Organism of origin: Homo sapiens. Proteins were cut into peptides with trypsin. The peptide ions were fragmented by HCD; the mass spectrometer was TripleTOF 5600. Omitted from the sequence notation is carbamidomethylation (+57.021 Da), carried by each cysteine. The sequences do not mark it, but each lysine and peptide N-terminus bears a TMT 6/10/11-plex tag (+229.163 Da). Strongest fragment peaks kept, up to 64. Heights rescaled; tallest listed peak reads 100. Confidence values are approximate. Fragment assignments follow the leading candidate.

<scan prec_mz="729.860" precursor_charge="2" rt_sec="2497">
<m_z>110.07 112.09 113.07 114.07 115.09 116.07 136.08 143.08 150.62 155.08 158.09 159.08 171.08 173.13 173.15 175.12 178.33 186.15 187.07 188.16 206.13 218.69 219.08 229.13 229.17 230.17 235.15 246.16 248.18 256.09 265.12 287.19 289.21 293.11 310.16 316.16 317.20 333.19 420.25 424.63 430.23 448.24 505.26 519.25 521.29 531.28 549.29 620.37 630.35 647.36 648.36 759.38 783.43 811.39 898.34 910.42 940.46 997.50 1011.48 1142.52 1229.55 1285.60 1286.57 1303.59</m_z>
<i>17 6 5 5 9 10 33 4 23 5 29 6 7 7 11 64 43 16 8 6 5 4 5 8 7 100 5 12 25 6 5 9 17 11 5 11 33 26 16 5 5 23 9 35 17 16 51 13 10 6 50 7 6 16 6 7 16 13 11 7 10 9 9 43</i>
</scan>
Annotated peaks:
175.12: y1 +R
246.16: y2 +A
333.19: y3 +S
519.25: y5 +GE
1011.48: y9
1142.52: y10 +M
317.20: b1 +S
448.24: b2 +M
549.29: b3 +T
648.36: b4 +V
940.46: b6 +YE
158.09: y1-17
229.13: y2-17
316.16: y3-17
430.23: b2-18
531.28: b3-18
630.35: b4-18
289.21: a1
420.25: a2
521.29: a3
620.37: a4
159.08: internal SA
187.07: internal EG
265.12: internal YE-28
293.11: internal YE
112.09: Imm-R-17
136.08: Imm-Y
230.17: cleaved tag
Proposed peptides: {"SMTVYEGESAR": "99%"}
Mods: only the fixed ones; Molecular formula: C58[13C]4H100N15[15N]O22S; Matched intensity: 63%; Backbone bonds with an ion: 8 of 10; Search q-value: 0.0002; Protein: Titin (TTN, Q8WZ42); Position in protein: 33496-33506; Species: Homo sapiens; Observed mass: 1457.705 Da; Order not fixed by the main ion series: Y5-E6, G7-E8